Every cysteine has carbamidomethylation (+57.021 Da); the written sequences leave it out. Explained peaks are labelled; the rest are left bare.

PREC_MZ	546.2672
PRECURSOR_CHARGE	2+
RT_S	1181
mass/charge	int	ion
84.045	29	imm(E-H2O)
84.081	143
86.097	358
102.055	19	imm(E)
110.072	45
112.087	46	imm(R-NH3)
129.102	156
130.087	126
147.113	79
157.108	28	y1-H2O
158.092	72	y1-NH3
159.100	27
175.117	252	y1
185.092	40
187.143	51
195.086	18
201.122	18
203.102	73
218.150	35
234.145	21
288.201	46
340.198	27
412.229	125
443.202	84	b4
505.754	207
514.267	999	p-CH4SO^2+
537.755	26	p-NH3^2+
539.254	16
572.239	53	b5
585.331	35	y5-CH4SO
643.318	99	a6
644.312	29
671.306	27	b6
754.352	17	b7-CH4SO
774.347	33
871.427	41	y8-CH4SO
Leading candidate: RGNDEVM(ox)VR, probability 0.90
Mods: oxidation on M7; Molecular formula: C42H74N16O16S; Share of listed intensity explained: 52%; Backbone bonds with an ion: 4 of 8; Species: Leishmania mexicana; Residues whose order the peaks leave open: R1-D4, M7-V8

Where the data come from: Species of origin: Leishmania mexicana MHOM/GT/2001/U1103. Recorded for this sample: run type: fraction series; time: promastigote stage; material: deflagellated cell bodies; extract: detergent-soluble (1% octylglucoside supernatant); fraction: gel slice 3. Peptides were generated by digestion with trypsin. Instrument for these spectra: Q Exactive.